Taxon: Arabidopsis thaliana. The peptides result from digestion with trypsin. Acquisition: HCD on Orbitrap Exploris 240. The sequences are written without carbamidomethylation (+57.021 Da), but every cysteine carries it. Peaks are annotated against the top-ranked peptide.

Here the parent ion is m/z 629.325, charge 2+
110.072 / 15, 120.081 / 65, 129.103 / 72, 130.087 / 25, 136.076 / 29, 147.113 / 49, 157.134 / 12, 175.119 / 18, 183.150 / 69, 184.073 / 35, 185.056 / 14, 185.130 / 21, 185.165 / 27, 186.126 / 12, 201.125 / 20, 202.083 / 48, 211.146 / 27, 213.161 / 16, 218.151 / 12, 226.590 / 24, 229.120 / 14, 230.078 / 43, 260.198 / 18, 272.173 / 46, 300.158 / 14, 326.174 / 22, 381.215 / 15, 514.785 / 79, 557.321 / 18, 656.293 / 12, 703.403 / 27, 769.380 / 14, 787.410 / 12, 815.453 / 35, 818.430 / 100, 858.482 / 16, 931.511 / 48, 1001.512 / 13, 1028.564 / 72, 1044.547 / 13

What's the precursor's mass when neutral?
Neutral mass: 1256.635 Da; formula: (m/z − 1.00728) × 2.

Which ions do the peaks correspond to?
y7	818.430
y9 2+	514.785
y1-H2O	129.103
y9	1028.564
internal PL-CO	183.150
y1	147.113
y8	931.511
a2	202.083
b2	230.078
y6	703.403
internal PL	211.146
y1-NH3	130.087
internal DPL	326.174
internal LD-CO	201.125
y2	260.198
internal LD	229.120
internal PLDSEN	656.293

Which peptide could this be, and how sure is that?
NDPLDSENLLK 99%

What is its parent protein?
Mitochondrial import receptor subunit TOM20-2 (TOM20-2, P82873), residues 27 to 37 (other genes whose proteins hold it: 2).

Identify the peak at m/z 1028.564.
The peak at m/z 1028.564 belongs to y9, i.e. the last 9 residues (PLDSENLLK), charge 1+.

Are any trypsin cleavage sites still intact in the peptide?
There are none.